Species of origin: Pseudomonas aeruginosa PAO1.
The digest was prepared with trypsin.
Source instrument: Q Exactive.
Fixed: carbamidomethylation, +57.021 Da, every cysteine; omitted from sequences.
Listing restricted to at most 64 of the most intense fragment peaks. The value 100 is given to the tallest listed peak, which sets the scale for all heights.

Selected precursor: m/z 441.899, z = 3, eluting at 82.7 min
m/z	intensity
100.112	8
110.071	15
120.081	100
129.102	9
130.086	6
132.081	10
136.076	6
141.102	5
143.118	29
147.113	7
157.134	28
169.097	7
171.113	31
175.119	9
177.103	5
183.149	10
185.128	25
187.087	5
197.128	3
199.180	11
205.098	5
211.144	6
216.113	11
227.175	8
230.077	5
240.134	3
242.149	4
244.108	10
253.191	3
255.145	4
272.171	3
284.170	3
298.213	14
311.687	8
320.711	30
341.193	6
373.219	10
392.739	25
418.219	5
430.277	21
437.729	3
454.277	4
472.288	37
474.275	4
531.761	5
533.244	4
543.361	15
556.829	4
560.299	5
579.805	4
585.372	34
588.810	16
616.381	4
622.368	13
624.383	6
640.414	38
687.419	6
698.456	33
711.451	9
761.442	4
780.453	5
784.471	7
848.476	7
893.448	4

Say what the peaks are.
110.071 = immonium H | 120.081 = immonium F | 129.102 = y1-18 | 130.086 = y1-17 | 147.113 = y1 | 177.103 = a2 | 187.087 = b2-18 | 205.098 = b2 | 230.077 = internal GGD | 244.108 = b3-18 | 284.170 = y2 | 474.275 = y8(2+) | 560.299 = y10(2+) | 579.805 = y11-18(2+) | 588.810 = y11(2+) | 624.383 = y5 | 761.442 = y6 | 848.476 = y7

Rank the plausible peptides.
FGGDVSHLNLHK
Reliability: 0.99

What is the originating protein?
Glycine dehydrogenase (decarboxylating) 1 (gcvP1, Q9I137), residues 700 to 711.

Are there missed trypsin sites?
Zero missed sites.